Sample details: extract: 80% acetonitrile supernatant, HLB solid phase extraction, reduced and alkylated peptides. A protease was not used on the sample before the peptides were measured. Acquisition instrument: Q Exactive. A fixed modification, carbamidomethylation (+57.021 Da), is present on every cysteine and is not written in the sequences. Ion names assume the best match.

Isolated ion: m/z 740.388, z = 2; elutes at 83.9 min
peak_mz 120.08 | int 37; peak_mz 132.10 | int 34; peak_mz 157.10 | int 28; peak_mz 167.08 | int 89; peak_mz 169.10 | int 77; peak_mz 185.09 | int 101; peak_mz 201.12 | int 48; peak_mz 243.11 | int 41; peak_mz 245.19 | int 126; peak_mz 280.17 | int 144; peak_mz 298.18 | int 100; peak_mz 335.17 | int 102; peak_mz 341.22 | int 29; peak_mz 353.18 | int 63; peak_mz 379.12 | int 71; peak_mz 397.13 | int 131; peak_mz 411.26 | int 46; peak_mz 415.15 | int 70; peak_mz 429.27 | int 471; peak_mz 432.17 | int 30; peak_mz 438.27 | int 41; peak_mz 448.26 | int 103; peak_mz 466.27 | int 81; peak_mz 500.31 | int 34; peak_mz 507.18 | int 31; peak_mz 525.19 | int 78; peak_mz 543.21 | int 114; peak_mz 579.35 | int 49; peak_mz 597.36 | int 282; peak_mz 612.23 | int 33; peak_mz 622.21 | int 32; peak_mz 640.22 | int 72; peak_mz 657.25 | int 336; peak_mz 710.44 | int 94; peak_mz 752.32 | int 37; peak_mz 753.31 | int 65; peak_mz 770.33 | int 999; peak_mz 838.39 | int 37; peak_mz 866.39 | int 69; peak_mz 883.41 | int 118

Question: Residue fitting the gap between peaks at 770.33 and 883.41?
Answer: The observed gap, 113.08, agrees with the residue mass of leucine or isoleucine (L/I), 113.08.

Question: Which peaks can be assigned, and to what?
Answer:
- y1 +L, 132.10
- y2 +L, 245.19
- y4 +PS, 429.27
- y5 +A, 500.31
- y6 +P, 597.36
- y7 +I, 710.44
- b4, 415.15
- b5 +Q, 543.21
- b6 +N, 657.25
- b7 +L, 770.33
- b8 +I, 883.41
- y4-H2O, 411.26
- y6-H2O, 579.35
- b4-H2O, 397.13
- b5-H2O, 525.19
- b6-NH3, 640.22
- b7-H2O, 752.32
- b7-NH3, 753.31
- b8-NH3, 866.39
- internal PS-CO, 157.10
- internal PS-H2O, 167.08
- internal PA, 169.10
- internal PS, 185.09
- internal SL, 201.12
- internal QN, 243.11
- internal PSL-H2O, 280.17
- internal PSL, 298.18
- internal NLI, 341.22
- internal PAPS, 353.18
- internal DSTQ, 432.17
- internal NLIP, 438.27
- internal PAPSL, 466.27

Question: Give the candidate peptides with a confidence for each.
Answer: [Gln->pyro-Glu]-QDSTQNLIPAPSLL
Estimated probability: 99%

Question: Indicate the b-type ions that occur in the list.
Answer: b4, b5, b6, b7 and b8.

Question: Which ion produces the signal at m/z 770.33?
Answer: The annotation at m/z 770.33 is b7, which stands for the first 7 residues (QDSTQNL), charge 1+.

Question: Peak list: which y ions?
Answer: y1, y2, y4, y5, y6 and y7.